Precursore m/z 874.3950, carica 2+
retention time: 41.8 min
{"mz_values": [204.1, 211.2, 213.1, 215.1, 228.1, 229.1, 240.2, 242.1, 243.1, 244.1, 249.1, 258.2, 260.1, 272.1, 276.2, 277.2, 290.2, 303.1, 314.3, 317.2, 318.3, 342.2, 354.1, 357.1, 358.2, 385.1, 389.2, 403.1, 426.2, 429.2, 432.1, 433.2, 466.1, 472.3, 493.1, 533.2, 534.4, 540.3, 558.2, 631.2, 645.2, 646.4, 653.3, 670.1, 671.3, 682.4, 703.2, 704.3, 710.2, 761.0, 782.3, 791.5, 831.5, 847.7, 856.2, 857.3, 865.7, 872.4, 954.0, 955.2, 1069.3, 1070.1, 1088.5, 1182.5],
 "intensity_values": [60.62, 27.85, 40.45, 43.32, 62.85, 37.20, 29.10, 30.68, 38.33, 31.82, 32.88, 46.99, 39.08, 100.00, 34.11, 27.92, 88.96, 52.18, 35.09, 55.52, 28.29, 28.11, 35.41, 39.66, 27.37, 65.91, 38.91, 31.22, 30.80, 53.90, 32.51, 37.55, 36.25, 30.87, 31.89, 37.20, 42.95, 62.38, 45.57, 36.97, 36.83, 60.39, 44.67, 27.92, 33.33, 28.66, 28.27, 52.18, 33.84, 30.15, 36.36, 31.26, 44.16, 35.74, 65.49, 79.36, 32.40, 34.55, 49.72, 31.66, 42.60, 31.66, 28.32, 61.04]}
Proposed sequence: GMTLYLDGDSNDYVGK
Probability: 0.99
Mods: none
Chemical formula: C75H114N18O28S
Monoisotopic mass: 1746.7771 Da
Precursor error: -0.9 ppm
Share of listed intensity explained: 23%
Bond coverage: 8 of 15
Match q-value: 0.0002
Protein: Glutamate synthase [NADPH] large chain (gltA, P39812)
Protein's organism: Bacillus subtilis
Order not fixed by the main ion series: G1-T3, D7-D9, S10-D12, G15-K16
Ions assigned: y(2) 204.1; b(3)-H2O 272.1; b(3) 290.2; y(3) 303.1; b(4)-H2O 385.1; b(4) 403.1; y(4) 466.1; y(7) 782.3; parent-H2O²⁺ 865.7; y(10) 1069.3; y(11) 1182.5

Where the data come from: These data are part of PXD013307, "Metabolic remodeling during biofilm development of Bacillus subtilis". The specimen is from Bacillus subtilis subsp. subtilis NCIB 3610 = ATCC 6051 = DSM 10. Time-resolved study of metabolic remodeling during pellicle biofilm development in Bacillus subtilis, combining metabolomics, transcriptomics and proteomics. Biofilm cells were sampled at time points from 8 to 32 hours of growth; these runs are proteomic analyses of late biofilm time points. Conditions of this sample: strain: NCIB 3610; material: pellicle biofilm cells; time: 32 h. enzyme=trypsin. Acquired with HCD fragmentation. Fragments were measured at unit resolution, so match them within 0.5 m/z.